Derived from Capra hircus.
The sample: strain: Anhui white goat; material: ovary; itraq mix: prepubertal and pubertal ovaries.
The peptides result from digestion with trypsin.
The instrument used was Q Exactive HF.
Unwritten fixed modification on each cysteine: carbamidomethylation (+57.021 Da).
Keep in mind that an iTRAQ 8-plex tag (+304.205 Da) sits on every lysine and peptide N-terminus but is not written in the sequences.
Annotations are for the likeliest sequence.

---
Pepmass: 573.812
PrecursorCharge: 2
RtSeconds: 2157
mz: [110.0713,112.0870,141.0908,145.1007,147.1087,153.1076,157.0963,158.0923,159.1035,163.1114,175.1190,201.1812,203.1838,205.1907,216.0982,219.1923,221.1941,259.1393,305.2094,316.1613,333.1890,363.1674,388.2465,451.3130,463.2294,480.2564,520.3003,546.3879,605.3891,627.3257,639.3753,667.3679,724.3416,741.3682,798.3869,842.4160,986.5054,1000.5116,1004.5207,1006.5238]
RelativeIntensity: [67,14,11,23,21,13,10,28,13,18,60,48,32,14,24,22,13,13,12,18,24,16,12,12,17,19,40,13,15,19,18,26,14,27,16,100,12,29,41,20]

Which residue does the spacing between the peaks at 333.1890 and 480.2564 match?
The step is 147.0674; phenylalanine (F) has residue mass 147.0684 and matches it.

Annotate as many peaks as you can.
175.1190: y_1 | 333.1890: y_3 | 480.2564: y_4 | 627.3257: y_5 | 741.3682: y_6 | 520.3003: b_2 | 667.3679: b_3 | 158.0923: y_1-NH3 | 259.1393: y_2-NH3 | 316.1613: y_3-NH3 | 463.2294: y_4-NH3 | 724.3416: y_6-NH3 | 639.3753: a_3 | 112.0870: imm R-NH3

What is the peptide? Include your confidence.
TNFFGTR, probability 99%

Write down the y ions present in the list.
y1, y3, y4, y5 and y6.

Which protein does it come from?
Carbonyl reductase (NADPH) (LOC102172669, A0A452DTW8), residues 113 to 119 (not unique: other genes encoding it, 6).